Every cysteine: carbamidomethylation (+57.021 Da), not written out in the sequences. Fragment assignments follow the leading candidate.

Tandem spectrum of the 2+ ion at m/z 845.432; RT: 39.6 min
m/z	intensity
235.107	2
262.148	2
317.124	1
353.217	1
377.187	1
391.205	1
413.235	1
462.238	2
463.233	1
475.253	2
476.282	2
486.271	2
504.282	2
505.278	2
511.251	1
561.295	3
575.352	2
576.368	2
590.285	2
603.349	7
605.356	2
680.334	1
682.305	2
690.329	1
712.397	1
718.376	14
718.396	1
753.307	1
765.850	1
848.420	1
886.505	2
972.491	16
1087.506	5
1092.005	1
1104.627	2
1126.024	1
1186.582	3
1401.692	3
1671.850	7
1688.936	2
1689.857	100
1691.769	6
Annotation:
262.148	y2
462.238	y4
561.295	y5
972.491	y8
1087.506	y9
1186.582	y10
391.205	b3
504.282	b4
603.349	b5
718.376	b6
486.271	b4-H2O
476.282	a4
575.352	a5
1689.857	precursor
475.253	int. DFLV
Match: KDFLVDPWQVAESR
Chance of being right: 99%
PTMs: none
Monoisotopic mass: 1688.8522 Da
Species: Caulobacter vibrioides
Measured neutral mass: 1688.849 Da
Residues whose order the peaks leave open: K1-F3, P7-Q9, A11-E12, S13-R14

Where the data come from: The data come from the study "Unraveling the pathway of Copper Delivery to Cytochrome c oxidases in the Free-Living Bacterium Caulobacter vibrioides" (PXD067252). Species sampled: Caulobacter vibrioides NA1000. Sample details: strain: NA1000; material: whole cells. Cleavage enzyme: trypsin. Instrument = timsTOF Pro.